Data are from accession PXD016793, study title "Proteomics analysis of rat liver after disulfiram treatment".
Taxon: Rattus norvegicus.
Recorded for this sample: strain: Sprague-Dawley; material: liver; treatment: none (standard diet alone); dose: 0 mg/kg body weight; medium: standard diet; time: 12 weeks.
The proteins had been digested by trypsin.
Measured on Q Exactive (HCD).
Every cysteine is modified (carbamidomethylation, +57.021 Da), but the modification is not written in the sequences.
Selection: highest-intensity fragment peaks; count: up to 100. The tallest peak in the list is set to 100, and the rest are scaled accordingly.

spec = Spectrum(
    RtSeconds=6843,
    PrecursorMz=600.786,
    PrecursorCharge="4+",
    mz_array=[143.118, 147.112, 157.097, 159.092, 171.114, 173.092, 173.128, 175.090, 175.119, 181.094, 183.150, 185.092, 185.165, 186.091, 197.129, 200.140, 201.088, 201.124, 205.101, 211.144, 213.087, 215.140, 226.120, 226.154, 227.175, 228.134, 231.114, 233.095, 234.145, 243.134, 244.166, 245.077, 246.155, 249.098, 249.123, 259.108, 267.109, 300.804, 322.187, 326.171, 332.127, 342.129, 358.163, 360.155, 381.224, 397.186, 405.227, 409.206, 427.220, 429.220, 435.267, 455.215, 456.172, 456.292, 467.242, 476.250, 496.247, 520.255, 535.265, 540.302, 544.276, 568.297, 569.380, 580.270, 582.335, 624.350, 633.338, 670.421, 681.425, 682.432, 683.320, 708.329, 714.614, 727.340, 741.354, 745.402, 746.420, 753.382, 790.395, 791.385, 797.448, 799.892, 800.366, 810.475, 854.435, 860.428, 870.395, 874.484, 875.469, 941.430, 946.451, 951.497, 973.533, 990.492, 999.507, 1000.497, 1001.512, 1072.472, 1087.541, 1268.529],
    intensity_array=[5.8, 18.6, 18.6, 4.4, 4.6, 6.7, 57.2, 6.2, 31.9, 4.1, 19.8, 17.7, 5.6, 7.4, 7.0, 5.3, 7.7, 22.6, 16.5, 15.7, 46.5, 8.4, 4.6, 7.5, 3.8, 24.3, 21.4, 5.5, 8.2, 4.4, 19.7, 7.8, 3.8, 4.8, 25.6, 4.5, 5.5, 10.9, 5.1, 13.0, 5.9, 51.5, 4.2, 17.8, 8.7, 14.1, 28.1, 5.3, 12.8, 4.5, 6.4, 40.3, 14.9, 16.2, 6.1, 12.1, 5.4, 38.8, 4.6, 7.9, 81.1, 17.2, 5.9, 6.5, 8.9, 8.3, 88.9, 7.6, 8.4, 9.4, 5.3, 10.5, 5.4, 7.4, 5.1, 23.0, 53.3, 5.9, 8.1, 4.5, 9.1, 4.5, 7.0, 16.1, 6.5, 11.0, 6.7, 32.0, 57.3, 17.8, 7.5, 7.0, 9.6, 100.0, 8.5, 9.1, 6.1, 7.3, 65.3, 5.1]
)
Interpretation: EFTMAEIEHFVDPTEKDHPK
P(correct): 0.90
Chemical formula: C107H158N26O35S
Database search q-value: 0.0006
Order not fixed by the main ion series: E1-M4, A5-D12
Peak labels: 147.112 -> y1 | 226.154 -> y2-H2O | 244.166 -> y2 | 249.123 -> a2 | 259.108 -> b2-H2O | 360.155 -> b3-H2O | 381.224 -> y3 | 467.242 -> y8-H2O²⁺ | 476.250 -> y8²⁺ | 496.247 -> y4 | 624.350 -> y5 | 753.382 -> y6 | 854.435 -> y7 | 946.451 -> y16²⁺ | 951.497 -> y8
Probable co-eluting peptide: IPDEIIDMVR, 2+, precursor 600.82. Ions: 175.119 -> y1 | 211.144 -> b2 | 326.171 -> b3 | 405.227 -> y3 | 455.215 -> b4 | 520.255 -> y4 | 568.297 -> b5 | 633.338 -> y5 | 746.420 -> y6 | 875.469 -> y7 | 990.492 -> y8 | 1087.541 -> y9